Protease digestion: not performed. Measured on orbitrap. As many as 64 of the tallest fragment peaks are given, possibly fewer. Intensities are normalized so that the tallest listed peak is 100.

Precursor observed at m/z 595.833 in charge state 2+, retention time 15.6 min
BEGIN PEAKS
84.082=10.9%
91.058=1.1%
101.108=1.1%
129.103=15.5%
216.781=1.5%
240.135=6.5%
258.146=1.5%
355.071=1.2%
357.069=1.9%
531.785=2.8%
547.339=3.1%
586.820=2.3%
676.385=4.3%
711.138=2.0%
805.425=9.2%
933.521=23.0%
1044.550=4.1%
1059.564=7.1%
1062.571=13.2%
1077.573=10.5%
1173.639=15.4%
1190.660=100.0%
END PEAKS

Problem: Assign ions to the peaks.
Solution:
547.339 → y4
676.385 → y5 +E
805.425 → y6 +E
933.521 → y7 +K
1062.571 → y8 +E
531.785 → y8^2+
258.146 → b2 +KE
1059.564 → b8
1044.550 → y8-H2O
240.135 → b2-H2O
101.108 → a1
1190.660 → prec
84.082 → imm(K-NH3)

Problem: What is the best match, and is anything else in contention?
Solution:
  KEKEEMRKI	0.99

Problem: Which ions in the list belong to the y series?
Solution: y4, y5, y6, y7 and y8.

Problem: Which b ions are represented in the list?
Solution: b2 and b8.